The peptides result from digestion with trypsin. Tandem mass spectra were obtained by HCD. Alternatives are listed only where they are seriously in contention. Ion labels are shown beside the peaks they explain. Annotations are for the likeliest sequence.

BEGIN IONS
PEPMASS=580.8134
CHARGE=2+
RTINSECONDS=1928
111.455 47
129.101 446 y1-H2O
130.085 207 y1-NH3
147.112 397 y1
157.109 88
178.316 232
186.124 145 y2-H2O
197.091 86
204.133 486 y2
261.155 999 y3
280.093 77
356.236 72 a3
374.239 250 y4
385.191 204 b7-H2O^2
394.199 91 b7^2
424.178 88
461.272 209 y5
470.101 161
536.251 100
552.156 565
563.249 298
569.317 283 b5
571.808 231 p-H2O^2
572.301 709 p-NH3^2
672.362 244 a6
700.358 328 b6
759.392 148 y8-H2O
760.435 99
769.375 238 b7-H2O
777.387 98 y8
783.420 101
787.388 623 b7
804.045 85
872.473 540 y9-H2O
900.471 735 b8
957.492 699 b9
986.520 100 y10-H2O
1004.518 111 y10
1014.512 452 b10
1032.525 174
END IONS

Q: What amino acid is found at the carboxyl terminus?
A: K (lysine).

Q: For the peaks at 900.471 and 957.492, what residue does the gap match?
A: Spacing 57.021 -> glycine (G), residue mass 57.021.

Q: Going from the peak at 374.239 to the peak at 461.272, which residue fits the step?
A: The spacing comes out at 87.033. That corresponds to serine (S), residue mass 87.032.

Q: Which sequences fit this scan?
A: RNIANMSLGGK
Probability correct: 0.99

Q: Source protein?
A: RHTO0S09e05226g1_1 (RHTO0S_09e05226g, A0A061B9F3, Rhodotorula toruloides), residues 1022 to 1032; the same sequence is also encoded elsewhere (other genes: 3).

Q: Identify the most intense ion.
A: Identity of m/z 261.155: y3 - the last 3 residues (GGK), charge 1+.

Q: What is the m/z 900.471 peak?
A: m/z 900.471 is labelled b8, which refers to the first 8 residues (RNIANMSL), charge 1+.